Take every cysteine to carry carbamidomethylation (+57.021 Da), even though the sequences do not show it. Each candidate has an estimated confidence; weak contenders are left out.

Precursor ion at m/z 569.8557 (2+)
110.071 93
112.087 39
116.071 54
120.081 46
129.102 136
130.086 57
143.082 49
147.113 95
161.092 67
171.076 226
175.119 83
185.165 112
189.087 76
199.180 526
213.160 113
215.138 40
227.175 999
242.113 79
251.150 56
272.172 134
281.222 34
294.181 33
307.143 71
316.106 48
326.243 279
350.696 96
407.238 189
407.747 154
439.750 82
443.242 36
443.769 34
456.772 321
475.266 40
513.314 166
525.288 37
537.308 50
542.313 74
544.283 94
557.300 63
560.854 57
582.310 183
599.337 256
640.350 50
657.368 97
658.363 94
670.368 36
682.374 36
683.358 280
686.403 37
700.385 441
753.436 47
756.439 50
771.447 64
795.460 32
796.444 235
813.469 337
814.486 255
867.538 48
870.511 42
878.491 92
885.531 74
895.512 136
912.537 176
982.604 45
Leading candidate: LLVLTGGGRPR, 99%
Chemical formula: C50H91N17O13; Backbone bonds with an ion: 8 of 10; Order not fixed by the main ion series: G7-R9
Peak annotations: [(175.12, "y1"), (272.17, "y2"), (542.31, "y5"), (599.34, "y6"), (700.39, "y7"), (350.70, "y7^2+"), (813.47, "y8"), (407.24, "y8^2+"), (912.54, "y9"), (456.77, "y9^2+"), (513.31, "y10^2+"), (227.18, "b2"), (326.24, "b3"), (867.54, "b9"), (525.29, "y5-NH3"), (582.31, "y6-NH3"), (682.37, "y7-H2O"), (683.36, "y7-NH3"), (795.46, "y8-H2O"), (796.44, "y8-NH3"), (895.51, "y9-NH3"), (199.18, "a2"), (560.85, "precursor-H2O^2+"), (185.17, "int LV-CO"), (213.16, "int LV"), (215.14, "int LT"), (112.09, "imm R-NH3")]

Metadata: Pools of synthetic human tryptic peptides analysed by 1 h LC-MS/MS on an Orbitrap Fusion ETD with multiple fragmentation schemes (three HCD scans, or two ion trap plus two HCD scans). MS/MS fragmentation: HCD. Sample: chemically synthesised peptides.